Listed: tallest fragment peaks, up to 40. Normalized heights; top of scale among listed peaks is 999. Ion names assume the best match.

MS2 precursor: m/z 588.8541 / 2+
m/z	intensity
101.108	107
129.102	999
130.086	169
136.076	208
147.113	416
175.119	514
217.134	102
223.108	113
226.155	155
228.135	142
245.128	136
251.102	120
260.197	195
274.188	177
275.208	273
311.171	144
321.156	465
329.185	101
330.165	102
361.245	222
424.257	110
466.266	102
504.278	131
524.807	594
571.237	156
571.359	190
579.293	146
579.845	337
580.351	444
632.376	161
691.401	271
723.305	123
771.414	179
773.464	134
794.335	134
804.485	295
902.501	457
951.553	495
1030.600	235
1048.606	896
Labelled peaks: 147.11 -> y1 +K | 275.21 -> y2 +K | 691.40 -> y6 | 804.49 -> y7 +I | 951.55 -> y8 +F | 1048.61 -> y9 +P | 524.81 -> y9 2+ | 226.16 -> b2 +KP | 773.46 -> b7 | 902.50 -> b8 +E | 1030.60 -> b9 +K | 129.10 -> y1-H2O | 130.09 -> y1-NH3 | 101.11 -> a1 | 579.85 -> p-H2O 2+ | 217.13 -> PF-CO internal | 245.13 -> PF internal | 330.17 -> SIE internal | 580.35 -> p-H2O 2+ isotope
Candidate: KPFISSIEKK (high, 99%)
Mods: none; Elemental formula: C55H93N13O15; Calculated mass: 1175.6914 Da; Precursor mass error: +1.9 ppm; Share of listed intensity explained: 63%; Cleavages seen: 7 of 9; Neutral mass: 1175.694 Da; Residues whose order the peaks leave open: S5-I7

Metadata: The study's record names Cellulophaga lytica and Pseudosulfitobacter pseudonitzschiae. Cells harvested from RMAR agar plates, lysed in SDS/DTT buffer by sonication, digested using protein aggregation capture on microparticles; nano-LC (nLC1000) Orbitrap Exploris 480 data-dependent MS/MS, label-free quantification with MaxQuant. The digestion used trypsin. The fragmentation method was HCD, and the measurements were made on Orbitrap Exploris 480.